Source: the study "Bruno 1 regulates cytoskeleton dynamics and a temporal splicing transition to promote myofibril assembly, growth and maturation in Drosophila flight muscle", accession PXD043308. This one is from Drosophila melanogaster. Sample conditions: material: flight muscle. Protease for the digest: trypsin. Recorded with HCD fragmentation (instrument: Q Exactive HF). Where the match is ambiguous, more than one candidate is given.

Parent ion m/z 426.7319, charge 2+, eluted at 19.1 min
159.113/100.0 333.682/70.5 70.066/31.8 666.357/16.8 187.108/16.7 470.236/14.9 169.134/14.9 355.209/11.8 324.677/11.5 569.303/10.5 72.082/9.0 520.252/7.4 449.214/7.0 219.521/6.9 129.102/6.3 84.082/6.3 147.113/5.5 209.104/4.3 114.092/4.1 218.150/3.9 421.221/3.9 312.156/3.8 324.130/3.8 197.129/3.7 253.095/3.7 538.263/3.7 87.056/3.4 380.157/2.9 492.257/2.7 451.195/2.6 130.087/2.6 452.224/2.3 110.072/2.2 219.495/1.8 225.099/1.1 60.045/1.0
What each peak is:
147.113  y1
218.150  y2
355.209  y3
470.236  y4
569.303  y5
666.357  y6
333.682  y6++
187.108  b2
129.102  y1-H2O
130.087  y1-NH3
452.224  y4-H2O
324.677  y6-H2O++
60.045  a1
159.113  a2
169.134  VP-CO internal
197.129  VP internal
209.104  HA internal
225.099  DH-CO internal
253.095  DH internal
312.156  PVD internal
324.130  DHA internal
449.214  PVDH internal
520.252  PVDHA internal
70.066  immonium P
72.082  immonium V
84.082  immonium K-NH3
110.072  immonium H
First choice: SVPVDHAK
Reliability: firm
Next best: n/a
PTMs: none | Precursor mass error: -1.0 ppm | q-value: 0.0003 | Organism: Drosophila melanogaster | Neutral mass: 851.449 Da